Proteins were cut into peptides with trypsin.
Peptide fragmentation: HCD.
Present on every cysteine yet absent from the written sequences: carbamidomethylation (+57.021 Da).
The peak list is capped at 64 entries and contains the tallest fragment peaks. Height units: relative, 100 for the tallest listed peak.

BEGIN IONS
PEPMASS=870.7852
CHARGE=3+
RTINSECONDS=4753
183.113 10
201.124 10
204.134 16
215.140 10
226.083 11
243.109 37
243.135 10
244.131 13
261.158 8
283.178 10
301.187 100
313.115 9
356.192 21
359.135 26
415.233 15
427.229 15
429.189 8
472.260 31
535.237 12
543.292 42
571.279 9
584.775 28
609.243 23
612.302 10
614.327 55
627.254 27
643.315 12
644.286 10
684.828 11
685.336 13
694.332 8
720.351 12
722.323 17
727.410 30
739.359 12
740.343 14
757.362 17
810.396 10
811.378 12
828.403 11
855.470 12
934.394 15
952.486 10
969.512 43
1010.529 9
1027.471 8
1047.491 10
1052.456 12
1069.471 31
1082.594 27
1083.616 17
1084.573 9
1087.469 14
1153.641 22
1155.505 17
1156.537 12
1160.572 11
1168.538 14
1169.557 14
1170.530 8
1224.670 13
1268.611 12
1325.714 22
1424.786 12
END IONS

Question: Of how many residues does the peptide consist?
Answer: 26 amino acid residues.

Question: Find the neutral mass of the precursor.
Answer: (m/z − 1.00728) × 3 = 2609.334 Da.

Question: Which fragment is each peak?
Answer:
204.13,y2 +GK
301.19,y3 +P
415.23,y4 +N
543.29,y6 +AG
614.33,y7 +A
727.41,y8 +L
855.47,y9 +Q
969.51,y10 +N
1082.59,y11 +I
1153.64,y12 +A
1224.67,y13 +A
1325.71,y14 +T
1424.79,y15 +V
243.11,b2 +QN
429.19,b3 +W
644.29,b5 +NT
757.36,b6 +I
828.40,b7 +A
1087.47,b10 +DGS
283.18,y3-18
952.49,y10-17
226.08,b2-17
627.25,b5-17
739.36,b6-18
740.34,b6-17
810.40,b7-18
811.38,b7-17
1069.47,b10-18
1168.54,b11-18
183.11,VT-18 internal
201.12,VT internal
215.14,TI internal
244.13,GSV internal
356.19,INQ internal
427.23,AINQ internal

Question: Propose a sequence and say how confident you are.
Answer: QNWNTIADGSVVTAAINQLAAGNPGK 99%

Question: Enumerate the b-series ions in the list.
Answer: b2, b3, b5, b6, b7 and b10.

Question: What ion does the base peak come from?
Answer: Ion: y3. m/z: 301.187. Corresponds to the last 3 residues (PGK), charge 1+.

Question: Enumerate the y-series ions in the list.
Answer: y2, y3, y4, y6, y7, y8, y9, y10, y11, y12, y13, y14 and y15.